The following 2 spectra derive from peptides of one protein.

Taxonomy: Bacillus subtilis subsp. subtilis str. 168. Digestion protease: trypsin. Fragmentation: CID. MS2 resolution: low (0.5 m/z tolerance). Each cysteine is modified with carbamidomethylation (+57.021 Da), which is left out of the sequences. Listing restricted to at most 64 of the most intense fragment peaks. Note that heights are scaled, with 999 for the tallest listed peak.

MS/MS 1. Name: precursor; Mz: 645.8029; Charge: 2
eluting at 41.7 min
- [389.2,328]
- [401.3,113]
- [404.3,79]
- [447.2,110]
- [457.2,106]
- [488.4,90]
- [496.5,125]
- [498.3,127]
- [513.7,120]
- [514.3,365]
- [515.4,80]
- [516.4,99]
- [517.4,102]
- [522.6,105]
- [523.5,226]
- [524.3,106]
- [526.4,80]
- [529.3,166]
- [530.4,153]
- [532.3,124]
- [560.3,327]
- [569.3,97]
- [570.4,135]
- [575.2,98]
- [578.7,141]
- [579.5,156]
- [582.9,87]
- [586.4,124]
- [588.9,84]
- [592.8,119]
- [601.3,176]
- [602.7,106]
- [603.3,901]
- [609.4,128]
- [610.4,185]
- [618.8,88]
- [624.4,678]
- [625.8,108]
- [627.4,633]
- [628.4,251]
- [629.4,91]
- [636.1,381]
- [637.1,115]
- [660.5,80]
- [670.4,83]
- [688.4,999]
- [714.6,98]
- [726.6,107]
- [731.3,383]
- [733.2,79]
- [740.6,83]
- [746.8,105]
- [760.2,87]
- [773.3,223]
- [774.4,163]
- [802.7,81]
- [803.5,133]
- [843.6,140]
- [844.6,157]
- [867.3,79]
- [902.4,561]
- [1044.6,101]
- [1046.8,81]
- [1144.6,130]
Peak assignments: y3 +NQQ (389.2) | y4 +V (488.4) | y5 +D (603.3) | y6 +Q (731.3) | y7 +L (844.6) | b4 (447.2) | b5 +L (560.3) | b6 +Q (688.4) | b7 +D (803.5) | b8 +V (902.4) | b10 +NQ (1144.6) | b6-H2O (670.4) | a6 (660.5)
Sequences that fit:
1) MSDLLQDVNQQ, secure

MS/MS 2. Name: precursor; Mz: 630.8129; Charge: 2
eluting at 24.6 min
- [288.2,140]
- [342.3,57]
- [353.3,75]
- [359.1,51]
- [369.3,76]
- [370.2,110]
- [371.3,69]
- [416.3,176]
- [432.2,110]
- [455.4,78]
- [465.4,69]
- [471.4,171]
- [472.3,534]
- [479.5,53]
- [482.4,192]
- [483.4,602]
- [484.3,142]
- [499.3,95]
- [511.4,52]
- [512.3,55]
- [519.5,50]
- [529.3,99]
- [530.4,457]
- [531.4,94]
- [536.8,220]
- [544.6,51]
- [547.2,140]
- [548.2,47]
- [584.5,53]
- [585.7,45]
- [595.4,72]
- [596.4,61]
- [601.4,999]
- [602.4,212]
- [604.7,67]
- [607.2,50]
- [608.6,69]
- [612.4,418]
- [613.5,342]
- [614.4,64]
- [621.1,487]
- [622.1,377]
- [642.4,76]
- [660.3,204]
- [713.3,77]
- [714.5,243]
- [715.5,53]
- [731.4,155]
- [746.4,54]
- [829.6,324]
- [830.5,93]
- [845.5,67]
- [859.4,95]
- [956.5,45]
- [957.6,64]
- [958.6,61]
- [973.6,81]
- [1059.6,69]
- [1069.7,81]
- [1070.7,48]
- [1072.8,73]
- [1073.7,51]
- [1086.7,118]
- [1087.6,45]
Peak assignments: y2 +IR (288.2) | y3 +Q (416.3) | y4 +N (530.4) | y5 +A (601.4) | y6 +I (714.5) | y7 +D (829.6) | y8 +Q (957.6) | y8^2 (479.5) | y9^2 +D (536.8) | b4 (432.2) | b5 +D (547.2) | b6 +I (660.3) | b7 +A (731.4) | b8 +N (845.5) | b9 +Q (973.6) | b10 +I (1086.7) | y4-H2O (512.3) | y5-NH3 (584.5) | b5-H2O (529.3) | b6-H2O (642.4) | b7-H2O (713.3) | b9-NH3 (956.5) | y4 M+1 (531.4) | b5 M+1 (548.2) | y5 M+1 (602.4) | y6 M+1 (715.5) | y7 M+1 (830.5) | b10 M+1 (1087.6)
Sequences that fit:
1) STDQDIANQIR, secure

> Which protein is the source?
Protein YukE (yukE, C0SP85).

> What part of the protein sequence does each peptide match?
MSDLLQDVNQQ (66-76), STDQDIANQIR (86-96).

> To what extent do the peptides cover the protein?
They cover 22 of 97 residues (23%).